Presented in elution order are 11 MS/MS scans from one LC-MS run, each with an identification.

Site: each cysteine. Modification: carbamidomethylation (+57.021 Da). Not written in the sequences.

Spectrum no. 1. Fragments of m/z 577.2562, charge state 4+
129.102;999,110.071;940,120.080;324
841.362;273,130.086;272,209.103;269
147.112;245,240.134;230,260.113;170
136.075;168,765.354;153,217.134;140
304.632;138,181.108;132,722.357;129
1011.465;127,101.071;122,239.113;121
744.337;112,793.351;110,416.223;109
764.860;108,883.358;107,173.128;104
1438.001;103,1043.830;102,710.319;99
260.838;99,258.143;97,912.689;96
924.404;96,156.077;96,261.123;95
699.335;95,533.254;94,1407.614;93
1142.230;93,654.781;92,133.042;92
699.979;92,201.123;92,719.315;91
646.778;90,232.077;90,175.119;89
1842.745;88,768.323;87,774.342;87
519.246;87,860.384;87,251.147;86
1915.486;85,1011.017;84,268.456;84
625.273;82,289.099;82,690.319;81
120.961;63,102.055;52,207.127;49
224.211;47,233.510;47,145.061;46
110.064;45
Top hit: HACQKPFECHSCGRAFGEK (prob. 90%)
Ion assignments: [(129.102, "y1-H2O"), (110.071, "imm. H"), (120.080, "imm. F"), (841.362, "y14^2+"), (130.086, "y1-NH3"), (209.103, "b2"), (147.112, "y1"), (304.632, "b5-NH3^2+"), (181.108, "a2"), (1011.465, "y9"), (101.071, "imm. Q"), (258.143, "y2-H2O"), (654.781, "y11^2+"), (133.042, "imm. C(cam)"), (102.055, "imm. E")]

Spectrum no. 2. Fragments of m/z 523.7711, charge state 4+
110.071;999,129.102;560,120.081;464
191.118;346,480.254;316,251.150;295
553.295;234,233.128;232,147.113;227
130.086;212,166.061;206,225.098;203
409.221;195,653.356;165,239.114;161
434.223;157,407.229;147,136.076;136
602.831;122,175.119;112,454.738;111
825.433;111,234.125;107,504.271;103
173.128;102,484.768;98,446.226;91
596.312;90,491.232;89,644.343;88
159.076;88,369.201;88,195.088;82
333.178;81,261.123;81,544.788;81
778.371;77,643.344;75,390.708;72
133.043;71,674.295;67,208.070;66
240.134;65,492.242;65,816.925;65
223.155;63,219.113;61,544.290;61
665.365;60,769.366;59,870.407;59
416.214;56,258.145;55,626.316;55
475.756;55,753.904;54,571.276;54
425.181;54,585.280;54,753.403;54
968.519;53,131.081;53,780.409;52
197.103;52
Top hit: AFSHGSSLTVHQRIHTGEK (prob. 99%)
Ion assignments: [(110.071, "imm. H"), (129.102, "y1-H2O"), (120.081, "imm. F"), (191.118, "a2"), (251.150, "int IH"), (553.295, "y9^2+"), (147.113, "y1"), (130.086, "y1-NH3"), (225.098, "int SH"), (409.221, "int IHTG"), (653.356, "y11^2+"), (239.114, "int HT"), (434.223, "y4"), (602.831, "y10^2+"), (825.433, "y15^2+"), (484.768, "y8^2+"), (596.312, "y16^3+"), (644.343, "y11-H2O^2+"), (159.076, "int TG"), (369.201, "y9^3+"), (195.088, "int HG"), (333.178, "y3"), (544.788, "y9-NH3^2+"), (674.295, "b7"), (816.925, "y15-NH3^2+"), (223.155, "int IH-CO"), (219.113, "b2"), (544.290, "y9-H2O^2+"), (769.366, "b8-H2O"), (870.407, "b9-H2O"), (416.214, "y4-H2O"), (258.145, "y2-H2O"), (475.756, "y8-H2O^2+"), (753.904, "y13^2+ isotope"), (571.276, "y5"), (425.181, "int HTGE"), (753.403, "y13^2+"), (968.519, "y8"), (131.081, "int TG-CO"), (197.103, "int SH-CO")]

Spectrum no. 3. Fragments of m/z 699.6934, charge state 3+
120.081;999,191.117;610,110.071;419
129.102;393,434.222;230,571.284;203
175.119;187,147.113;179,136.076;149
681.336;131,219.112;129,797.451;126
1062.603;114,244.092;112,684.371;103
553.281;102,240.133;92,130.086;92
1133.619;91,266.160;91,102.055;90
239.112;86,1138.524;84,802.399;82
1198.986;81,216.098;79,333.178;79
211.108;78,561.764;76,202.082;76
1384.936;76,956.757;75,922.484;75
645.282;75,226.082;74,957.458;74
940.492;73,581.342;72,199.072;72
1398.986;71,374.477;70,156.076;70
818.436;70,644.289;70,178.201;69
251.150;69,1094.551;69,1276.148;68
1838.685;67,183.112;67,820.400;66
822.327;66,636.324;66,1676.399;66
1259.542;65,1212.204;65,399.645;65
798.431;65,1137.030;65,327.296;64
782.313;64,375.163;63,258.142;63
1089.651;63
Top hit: AFNESSNLTAHKIIHTGEK (prob. 99%)
Ion assignments: [(120.081, "imm. F"), (191.117, "a2"), (110.071, "imm. H"), (129.102, "y1-H2O"), (434.222, "y4"), (571.284, "y5"), (147.113, "y1"), (219.112, "b2"), (797.451, "y7"), (1062.603, "y9"), (244.092, "int NE"), (684.371, "y6"), (553.281, "y5-H2O"), (130.086, "y1-NH3"), (266.160, "int HK"), (102.055, "imm. E"), (239.112, "int HT"), (216.098, "int NE-CO"), (333.178, "y3"), (202.082, "int SN"), (226.082, "int NE-H2O"), (818.436, "y15^2+"), (251.150, "int IH"), (258.142, "y2-H2O")]

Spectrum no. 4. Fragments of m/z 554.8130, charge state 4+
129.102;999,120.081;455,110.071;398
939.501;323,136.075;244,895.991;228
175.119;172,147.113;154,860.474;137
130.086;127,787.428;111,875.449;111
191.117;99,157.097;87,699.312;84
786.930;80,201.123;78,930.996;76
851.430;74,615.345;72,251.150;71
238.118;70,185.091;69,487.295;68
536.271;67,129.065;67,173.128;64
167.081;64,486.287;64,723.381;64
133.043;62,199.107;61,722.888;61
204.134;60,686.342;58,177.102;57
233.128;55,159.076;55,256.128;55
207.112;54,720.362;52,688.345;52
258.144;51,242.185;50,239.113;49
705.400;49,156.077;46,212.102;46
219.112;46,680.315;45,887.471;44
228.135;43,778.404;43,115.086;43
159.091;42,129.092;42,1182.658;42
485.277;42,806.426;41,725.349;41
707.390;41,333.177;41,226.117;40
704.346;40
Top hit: IKPSAFYARPQQTIQPRSK (prob. 99%)
Ion assignments: [(129.102, "y1-H2O"), (120.081, "imm. F"), (939.501, "y16^2+"), (136.075, "imm. Y"), (895.991, "y15^2+"), (147.113, "y1"), (860.474, "y14^2+"), (130.086, "y1-NH3"), (787.428, "y13^2+ isotope"), (786.930, "y13^2+"), (930.996, "y16-NH3^2+"), (238.118, "int PSA-H2O"), (487.295, "y4"), (256.128, "int PSA"), (242.185, "b2"), (705.400, "y12^2+"), (887.471, "y15-NH3^2+"), (1182.658, "y10")]

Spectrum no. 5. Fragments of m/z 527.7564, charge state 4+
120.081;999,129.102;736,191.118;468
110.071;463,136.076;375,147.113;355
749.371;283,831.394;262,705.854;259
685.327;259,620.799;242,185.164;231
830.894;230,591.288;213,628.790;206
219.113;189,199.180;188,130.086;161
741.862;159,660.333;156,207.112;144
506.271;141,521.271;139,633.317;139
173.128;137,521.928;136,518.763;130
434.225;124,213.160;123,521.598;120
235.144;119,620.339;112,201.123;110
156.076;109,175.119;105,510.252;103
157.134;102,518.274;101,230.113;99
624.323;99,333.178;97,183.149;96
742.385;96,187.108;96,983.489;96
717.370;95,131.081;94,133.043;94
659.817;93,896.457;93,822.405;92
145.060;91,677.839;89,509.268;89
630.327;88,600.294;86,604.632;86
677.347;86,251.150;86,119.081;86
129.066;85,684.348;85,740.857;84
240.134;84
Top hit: AFTQYSGLSMHVRSHSGDK (prob. 90%)
Ion assignments: [(120.081, "imm. F"), (129.102, "y1-H2O"), (191.118, "a2"), (110.071, "imm. H"), (136.076, "imm. Y"), (147.113, "y1"), (749.371, "y14^2+"), (831.394, "y15^2+ isotope"), (705.854, "y13^2+"), (620.799, "y11^2+"), (830.894, "y15^2+"), (219.113, "b2"), (130.086, "y1-NH3"), (434.225, "y8-H2O^2+"), (677.347, "y12^2+"), (740.857, "y14-NH3^2+")]

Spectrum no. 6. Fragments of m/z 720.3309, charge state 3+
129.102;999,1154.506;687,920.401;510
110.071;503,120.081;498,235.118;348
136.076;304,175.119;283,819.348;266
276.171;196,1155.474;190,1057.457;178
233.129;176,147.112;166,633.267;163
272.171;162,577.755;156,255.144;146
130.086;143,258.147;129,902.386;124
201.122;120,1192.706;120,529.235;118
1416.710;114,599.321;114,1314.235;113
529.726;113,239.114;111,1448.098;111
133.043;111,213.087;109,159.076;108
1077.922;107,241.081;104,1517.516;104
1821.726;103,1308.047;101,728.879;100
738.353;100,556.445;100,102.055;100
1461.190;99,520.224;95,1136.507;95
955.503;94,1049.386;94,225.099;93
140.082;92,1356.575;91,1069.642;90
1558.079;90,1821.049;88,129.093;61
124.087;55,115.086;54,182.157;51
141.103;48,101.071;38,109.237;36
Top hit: EEFKADVSVPHTGENCSPR (prob. 90%)
Ion assignments: [(1154.506, "y10"), (920.401, "y8"), (110.071, "imm. H"), (120.081, "imm. F"), (235.118, "int PH"), (175.119, "y1"), (819.348, "y7"), (276.171, "int FK"), (1057.457, "y9"), (633.267, "y5"), (272.171, "y2"), (577.755, "y10^2+"), (255.144, "y2-NH3"), (902.386, "y8-H2O"), (529.235, "y9^2+"), (239.114, "int HT"), (133.043, "imm. C(cam)"), (159.076, "int TG"), (241.081, "b2-H2O"), (102.055, "a1"), (520.224, "y9-H2O^2+"), (1136.507, "y10-H2O")]

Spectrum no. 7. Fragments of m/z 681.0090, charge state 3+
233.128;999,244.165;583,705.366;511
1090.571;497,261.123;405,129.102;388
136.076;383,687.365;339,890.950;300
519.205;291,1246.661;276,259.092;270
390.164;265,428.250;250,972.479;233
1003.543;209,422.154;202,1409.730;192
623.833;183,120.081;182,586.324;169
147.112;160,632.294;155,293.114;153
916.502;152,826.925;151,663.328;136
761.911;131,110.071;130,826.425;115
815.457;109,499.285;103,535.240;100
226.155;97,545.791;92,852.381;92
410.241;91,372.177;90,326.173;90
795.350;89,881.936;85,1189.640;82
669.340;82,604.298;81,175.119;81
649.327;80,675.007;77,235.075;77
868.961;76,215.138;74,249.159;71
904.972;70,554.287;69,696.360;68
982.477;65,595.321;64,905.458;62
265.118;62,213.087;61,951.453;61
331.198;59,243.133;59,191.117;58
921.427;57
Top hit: PYEEIYGVSSTKTSAPSPK (prob. 99%)
Ion assignments: [(233.128, "a2"), (244.165, "y2"), (705.366, "y14^2+"), (1090.571, "y11"), (261.123, "b2"), (129.102, "y1-H2O"), (136.076, "imm. Y"), (687.365, "y7"), (890.950, "y17^2+"), (519.205, "b4"), (1246.661, "y13"), (259.092, "int EE"), (390.164, "b3"), (428.250, "y4"), (972.479, "y18^2+"), (1003.543, "y10"), (422.154, "int YEE"), (1409.730, "y14"), (623.833, "y13^2+"), (586.324, "y6"), (147.112, "y1"), (632.294, "b5"), (293.114, "int YE"), (916.502, "y9"), (826.925, "y16^2+ isotope"), (761.911, "y15^2+"), (826.425, "y16^2+"), (815.457, "y8"), (499.285, "y5"), (535.240, "int YEEI"), (226.155, "y2-H2O"), (545.791, "y11^2+"), (852.381, "b7"), (410.241, "y4-H2O"), (372.177, "int EEI"), (795.350, "b6"), (881.936, "y17-H2O^2+"), (1189.640, "y12"), (604.298, "a5"), (675.007, "parent-H2O^3+"), (215.138, "int EI-CO"), (696.360, "y14-H2O^2+"), (595.321, "y12^2+"), (265.118, "int YE-CO"), (951.453, "b8"), (331.198, "y3"), (243.133, "int EI")]

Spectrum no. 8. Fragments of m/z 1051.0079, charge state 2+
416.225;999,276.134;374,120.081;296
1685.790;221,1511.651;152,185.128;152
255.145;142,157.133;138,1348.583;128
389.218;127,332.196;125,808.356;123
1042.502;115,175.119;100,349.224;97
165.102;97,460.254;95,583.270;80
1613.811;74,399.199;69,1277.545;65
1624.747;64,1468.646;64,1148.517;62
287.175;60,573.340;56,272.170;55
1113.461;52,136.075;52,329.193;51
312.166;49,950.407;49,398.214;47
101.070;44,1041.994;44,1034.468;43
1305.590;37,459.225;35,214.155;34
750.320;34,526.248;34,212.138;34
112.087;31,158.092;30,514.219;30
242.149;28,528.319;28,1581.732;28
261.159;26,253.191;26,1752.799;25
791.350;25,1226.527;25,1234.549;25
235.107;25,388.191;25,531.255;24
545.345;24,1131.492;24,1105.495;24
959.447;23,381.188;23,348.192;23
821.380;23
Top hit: ALFQLYAENSRGGYDSGPR (prob. 99%)
Ion assignments: [(416.225, "y4"), (276.134, "int FQ"), (120.081, "imm. F"), (1685.790, "b15"), (1511.651, "y14-NH3"), (185.128, "b2"), (255.145, "y2-NH3"), (157.133, "a2"), (1348.583, "y13-NH3"), (389.218, "int LFQ"), (332.196, "b3"), (808.356, "y8"), (1042.502, "parent-NH3^2+"), (175.119, "y1"), (460.254, "b4"), (583.270, "y11^2+"), (399.199, "y4-NH3"), (1277.545, "y12-NH3"), (573.340, "b5"), (272.170, "y2"), (136.075, "imm. Y"), (329.193, "y3"), (312.166, "y3-NH3"), (398.214, "y4-H2O"), (101.070, "imm. Q"), (1041.994, "parent-H2O^2+"), (1034.468, "y10-NH3"), (214.155, "int QL-CO"), (526.248, "y10^2+"), (112.087, "imm. R-NH3"), (158.092, "y1-NH3"), (242.149, "int QL"), (261.159, "int LF"), (1752.799, "y16-NH3"), (235.107, "int YA"), (531.255, "y5"), (545.345, "a5"), (348.192, "int LYA"), (821.380, "y15^2+")]

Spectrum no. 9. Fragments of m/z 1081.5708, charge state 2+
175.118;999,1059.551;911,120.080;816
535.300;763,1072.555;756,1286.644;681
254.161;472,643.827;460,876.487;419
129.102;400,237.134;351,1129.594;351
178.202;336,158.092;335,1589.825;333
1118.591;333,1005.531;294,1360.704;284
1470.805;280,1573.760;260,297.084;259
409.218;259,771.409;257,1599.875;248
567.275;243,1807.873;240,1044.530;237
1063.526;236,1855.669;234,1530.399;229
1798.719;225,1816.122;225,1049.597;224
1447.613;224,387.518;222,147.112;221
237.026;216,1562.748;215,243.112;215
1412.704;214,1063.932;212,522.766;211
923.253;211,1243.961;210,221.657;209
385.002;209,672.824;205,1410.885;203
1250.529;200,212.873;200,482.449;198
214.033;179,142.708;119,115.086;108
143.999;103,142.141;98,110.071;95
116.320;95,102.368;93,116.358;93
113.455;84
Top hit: PRTAFTQNQIEVLENVFR (prob. 90%)
Ion assignments: [(175.118, "y1"), (120.080, "imm. F"), (535.300, "y4"), (1072.555, "parent-H2O^2+"), (1286.644, "b11"), (254.161, "b2"), (643.827, "b11^2+"), (876.487, "y7"), (237.134, "b2-NH3"), (158.092, "y1-NH3"), (1589.825, "y13"), (1005.531, "y8"), (1360.704, "y11"), (409.218, "b4-NH3"), (1044.530, "b9"), (522.766, "b9^2+")]

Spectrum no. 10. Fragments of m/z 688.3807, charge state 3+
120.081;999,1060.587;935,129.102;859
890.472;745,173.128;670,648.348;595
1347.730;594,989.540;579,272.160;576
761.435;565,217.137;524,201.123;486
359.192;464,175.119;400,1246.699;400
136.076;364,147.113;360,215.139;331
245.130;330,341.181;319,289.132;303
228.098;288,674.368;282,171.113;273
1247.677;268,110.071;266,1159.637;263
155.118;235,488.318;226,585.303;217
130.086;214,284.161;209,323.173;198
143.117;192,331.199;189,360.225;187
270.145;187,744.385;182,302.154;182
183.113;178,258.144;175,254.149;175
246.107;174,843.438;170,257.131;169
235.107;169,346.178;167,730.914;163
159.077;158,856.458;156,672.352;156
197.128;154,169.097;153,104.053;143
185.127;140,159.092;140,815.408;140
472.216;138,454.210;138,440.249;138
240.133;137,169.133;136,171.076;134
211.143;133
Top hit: LSTGLMITSVAVELCKNVK (prob. 99%)
Ion assignments: [(1060.587, "y9"), (129.102, "y1-H2O"), (890.472, "y7"), (173.128, "a2"), (648.348, "y5"), (1347.730, "y12"), (989.540, "y8"), (272.160, "int TGL"), (761.435, "y6"), (217.137, "int LM-CO"), (201.123, "b2"), (359.192, "b4"), (1246.699, "y11"), (147.113, "y1"), (215.139, "int IT"), (245.130, "int LM"), (341.181, "b4-H2O"), (289.132, "int CK"), (228.098, "int STG-H2O"), (674.368, "y12^2+"), (171.113, "int GL"), (1159.637, "y10"), (488.318, "y4"), (585.303, "b6-H2O"), (130.086, "y1-NH3"), (284.161, "b3-H2O"), (143.117, "int GL-CO"), (331.199, "a4"), (360.225, "y3"), (302.154, "int GLM"), (183.113, "b2-H2O"), (258.144, "int SVA"), (254.149, "int TGL-H2O"), (246.107, "int STG"), (843.438, "b16-H2O^2+"), (346.178, "int MIT"), (730.914, "y13^2+"), (159.077, "int TG"), (197.128, "int IT-H2O"), (104.053, "imm. M"), (240.133, "int SVA-H2O")]

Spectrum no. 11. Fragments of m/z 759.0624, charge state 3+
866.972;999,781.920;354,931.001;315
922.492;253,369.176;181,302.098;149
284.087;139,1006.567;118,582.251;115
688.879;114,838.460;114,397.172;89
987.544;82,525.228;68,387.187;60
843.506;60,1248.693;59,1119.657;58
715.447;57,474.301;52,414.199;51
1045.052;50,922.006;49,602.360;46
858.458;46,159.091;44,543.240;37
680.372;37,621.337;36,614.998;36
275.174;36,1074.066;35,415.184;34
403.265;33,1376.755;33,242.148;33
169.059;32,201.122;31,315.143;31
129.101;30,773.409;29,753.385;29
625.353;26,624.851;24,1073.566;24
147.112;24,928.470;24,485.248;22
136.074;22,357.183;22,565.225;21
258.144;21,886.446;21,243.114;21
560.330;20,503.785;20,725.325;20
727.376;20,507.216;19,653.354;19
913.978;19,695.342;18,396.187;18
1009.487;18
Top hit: EGDLQGLWQELYQLQAKQK (prob. 99%)
Ion assignments: [(866.972, "y14^2+"), (781.920, "y12^2+"), (931.001, "y15^2+"), (922.492, "y15-NH3^2+"), (302.098, "b3"), (284.087, "b3-H2O"), (1006.567, "y8"), (582.251, "b6-H2O"), (688.879, "y11^2+"), (838.460, "y13^2+"), (397.172, "b4-H2O"), (987.544, "y16^2+"), (525.228, "b5-H2O"), (387.187, "a4"), (843.506, "y7"), (1248.693, "y10"), (1119.657, "y9"), (715.447, "y6"), (474.301, "y4"), (414.199, "int GDLQ"), (1045.052, "y17^2+"), (602.360, "y5"), (858.458, "y14-NH3^2+"), (159.091, "imm. W"), (543.240, "b5"), (680.372, "y11-NH3^2+"), (275.174, "y2"), (1074.066, "y18^2+ isotope"), (415.184, "b4"), (403.265, "y3"), (1376.755, "y11"), (242.148, "int LQ"), (169.059, "b2-H2O"), (315.143, "int WQ"), (129.101, "y1-H2O"), (773.409, "y12-NH3^2+"), (753.385, "parent-NH3^3+"), (625.353, "y10^2+ isotope"), (624.851, "y10^2+"), (1073.566, "y18^2+"), (147.112, "y1"), (485.248, "int QGLW"), (136.074, "imm. Y"), (258.144, "y2-NH3"), (560.330, "y9^2+"), (503.785, "y8^2+"), (695.342, "b7-H2O")]

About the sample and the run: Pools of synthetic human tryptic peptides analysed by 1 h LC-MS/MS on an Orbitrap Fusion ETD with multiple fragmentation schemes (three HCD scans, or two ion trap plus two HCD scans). Recorded for this sample: run type: standard. Fragmentation used: HCD. The sample consists of synthetic peptides.